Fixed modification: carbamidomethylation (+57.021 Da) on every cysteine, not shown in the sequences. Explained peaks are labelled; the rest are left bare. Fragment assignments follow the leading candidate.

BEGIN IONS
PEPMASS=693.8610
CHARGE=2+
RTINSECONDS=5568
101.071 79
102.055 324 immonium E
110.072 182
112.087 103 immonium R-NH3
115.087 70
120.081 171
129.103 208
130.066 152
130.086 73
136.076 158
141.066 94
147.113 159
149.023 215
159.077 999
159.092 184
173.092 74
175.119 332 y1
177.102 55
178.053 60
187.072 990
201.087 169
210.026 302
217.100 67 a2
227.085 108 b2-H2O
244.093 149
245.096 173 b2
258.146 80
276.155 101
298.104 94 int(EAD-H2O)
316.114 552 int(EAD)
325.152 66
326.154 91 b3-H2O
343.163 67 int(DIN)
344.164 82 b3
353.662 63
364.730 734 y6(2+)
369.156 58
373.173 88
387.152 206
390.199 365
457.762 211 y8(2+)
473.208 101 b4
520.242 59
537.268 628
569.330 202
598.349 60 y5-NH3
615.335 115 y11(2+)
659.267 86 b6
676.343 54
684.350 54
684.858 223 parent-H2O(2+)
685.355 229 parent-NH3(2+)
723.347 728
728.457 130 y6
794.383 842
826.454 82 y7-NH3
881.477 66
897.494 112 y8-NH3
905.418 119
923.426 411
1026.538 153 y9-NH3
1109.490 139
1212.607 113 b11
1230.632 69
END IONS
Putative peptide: (+26)-MSVEADINGLRR
Match probability: 0.85
Could also be: something unlisted (prob. 0.15)
PTMs: an acetaldehyde adduct on the N-terminus
Precursor mass error: -0.8 ppm
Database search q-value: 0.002
Observed mass: 1385.707 Da
Order not shown by the fragments: A5-D6, I7-R11

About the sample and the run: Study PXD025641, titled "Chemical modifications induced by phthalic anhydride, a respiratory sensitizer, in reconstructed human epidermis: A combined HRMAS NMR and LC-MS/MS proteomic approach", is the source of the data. Sample organism: Homo sapiens. The sample: material: reconstructed human epidermis. The sample was digested using trypsin. Acquired on Q Exactive HF.